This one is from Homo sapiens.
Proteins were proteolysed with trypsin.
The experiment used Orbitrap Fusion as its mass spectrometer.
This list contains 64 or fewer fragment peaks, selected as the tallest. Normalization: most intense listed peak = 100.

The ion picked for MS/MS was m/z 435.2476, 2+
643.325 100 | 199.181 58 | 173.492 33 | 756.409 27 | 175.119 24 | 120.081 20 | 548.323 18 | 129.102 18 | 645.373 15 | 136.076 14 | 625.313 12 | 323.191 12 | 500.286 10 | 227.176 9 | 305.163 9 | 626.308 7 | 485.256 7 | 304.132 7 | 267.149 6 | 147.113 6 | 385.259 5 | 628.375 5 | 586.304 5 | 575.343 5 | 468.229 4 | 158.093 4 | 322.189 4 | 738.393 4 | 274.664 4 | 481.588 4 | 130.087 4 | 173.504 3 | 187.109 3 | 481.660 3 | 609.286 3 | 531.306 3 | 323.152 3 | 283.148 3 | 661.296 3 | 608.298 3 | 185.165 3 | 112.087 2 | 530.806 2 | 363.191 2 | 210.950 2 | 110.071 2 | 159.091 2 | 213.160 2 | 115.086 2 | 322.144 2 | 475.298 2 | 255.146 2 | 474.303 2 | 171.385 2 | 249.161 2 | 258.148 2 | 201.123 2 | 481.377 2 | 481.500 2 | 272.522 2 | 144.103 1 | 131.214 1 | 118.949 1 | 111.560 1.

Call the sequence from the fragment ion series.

Precursor m/z = 435.2476, charge = 2+, neutral mass = 868.481 Da.

Stepping through the y ions from the C-terminus, beginning from water plus a proton (19.018):
y1 175.119: +156.101 = R
y2 322.189: +147.070 = F
y3 485.256: +163.067 = Y
y4 586.304: +101.048 = T
y5 643.325: +57.021 = G
y6 756.409: +113.084 = L/I
Between the last y ion and the whole peptide (MH+): 113.08 = L/I

Result: LLGTYFR, 868.481 Da (calculated). Note that the steps do not separate L from I.

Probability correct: 0.99
Peak annotations: 112.087 (imm. R-NH3) | 120.081 (imm. F) | 136.076 (imm. Y) | 158.093 (y(1)-NH3) | 175.119 (y(1)) | 199.181 (a(2)) | 227.176 (b(2)) | 304.132 (int GTY-H2O) | 305.163 (y(2)-NH3) | 322.144 (int GTY) | 322.189 (y(2)) | 468.229 (y(3)-NH3) | 485.256 (y(3)) | 586.304 (y(4)) | 625.313 (y(5)-H2O) | 626.308 (y(5)-NH3) | 643.325 (y(5)) | 738.393 (y(6)-H2O) | 756.409 (y(6))